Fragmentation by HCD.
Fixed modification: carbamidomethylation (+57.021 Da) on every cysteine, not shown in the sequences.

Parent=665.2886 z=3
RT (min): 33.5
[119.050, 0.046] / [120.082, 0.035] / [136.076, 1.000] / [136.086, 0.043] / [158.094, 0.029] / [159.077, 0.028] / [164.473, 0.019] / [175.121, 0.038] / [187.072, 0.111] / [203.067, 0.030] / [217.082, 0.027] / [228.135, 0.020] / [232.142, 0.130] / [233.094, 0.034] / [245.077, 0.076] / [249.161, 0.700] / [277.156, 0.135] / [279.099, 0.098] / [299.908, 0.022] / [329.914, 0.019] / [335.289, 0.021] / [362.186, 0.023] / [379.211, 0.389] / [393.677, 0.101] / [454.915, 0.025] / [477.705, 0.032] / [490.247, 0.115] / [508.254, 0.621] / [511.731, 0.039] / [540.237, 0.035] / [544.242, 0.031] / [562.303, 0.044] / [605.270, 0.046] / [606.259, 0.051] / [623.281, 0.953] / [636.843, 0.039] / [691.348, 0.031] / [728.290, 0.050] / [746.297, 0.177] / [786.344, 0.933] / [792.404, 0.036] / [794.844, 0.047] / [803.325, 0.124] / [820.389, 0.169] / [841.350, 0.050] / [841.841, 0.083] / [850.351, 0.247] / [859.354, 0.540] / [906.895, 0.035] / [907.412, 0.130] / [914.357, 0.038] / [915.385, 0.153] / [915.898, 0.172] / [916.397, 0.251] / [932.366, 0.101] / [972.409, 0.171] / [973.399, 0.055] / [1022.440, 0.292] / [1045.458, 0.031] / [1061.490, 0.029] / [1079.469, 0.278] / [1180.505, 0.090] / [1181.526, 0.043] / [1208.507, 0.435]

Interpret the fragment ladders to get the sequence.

From precursor m/z 665.2886 and charge 3+, the neutral mass comes to 1992.844 Da.

Take water plus a proton (19.018) as the start and read the y series from the C-terminus:
y1 175.121: +156.103 = R
y2 232.142: +57.021 = G
y3 379.211: +147.069 = F
y4 508.254: +129.043 = E
y5 623.281: +115.027 = D
y6 786.344: +163.063 = Y
y7 915.385: +129.041 = E
y8 972.409: +57.024 = G
Delta (MH+ - last y): 1021.44 = a stretch that the mass alone does not identify

Starting from a proton (1.007), the b series reads from the N-terminus:
b2 277.156: +276.149 = possibly L/I + Y (order not shown)
b4 562.303: +285.147 = possibly E + R, or V + W (order not shown)
b5 691.348: +129.045 = E
b6 820.389: +129.041 = E
b7 907.412: +87.023 = S
b8 1022.440: +115.028 = D
b9 1079.469: +57.029 = G
b10 1208.507: +129.038 = E

Sequence with mass gaps: <gap 276.149><gap 285.147>EESDGEYDEFGR.

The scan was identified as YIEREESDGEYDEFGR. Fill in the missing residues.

276.149: YI, 276.147 by calculation
285.147: ER, 285.144 by calculation
Total: 1992.834 Da calculated, 1992.844 Da from the precursor.

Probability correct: 99%
Explained peaks: 120.082 = immonium F; 136.076 = immonium Y; 158.094 = y1-NH3; 159.077 = internal GE-CO; 175.121 = y1; 187.072 = internal GE; 203.067 = internal SD; 217.082 = internal ES; 232.142 = y2; 245.077 = internal DE; 249.161 = a2; 277.156 = b2; 279.099 = internal YD; 362.186 = y3-NH3; 379.211 = y3; 393.677 = y6 2+; 477.705 = y8-H2O 2+; 490.247 = y4-H2O; 508.254 = y4; 511.731 = b8 2+; 540.237 = b9 2+; 544.242 = internal EREE; 562.303 = b4; 605.270 = y5-H2O; 606.259 = y5-NH3; 623.281 = y5; 691.348 = b5; 786.344 = y6; 794.844 = y13 2+; 820.389 = b6; 850.351 = y14-H2O 2+; 859.354 = y14 2+; 906.895 = y15-H2O 2+; 907.412 = b7; 915.385 = y7; 915.898 = y15 2+; 916.397 = y15 2+ isotope; 972.409 = y8; 1022.440 = b8; 1079.469 = b9; 1208.507 = b10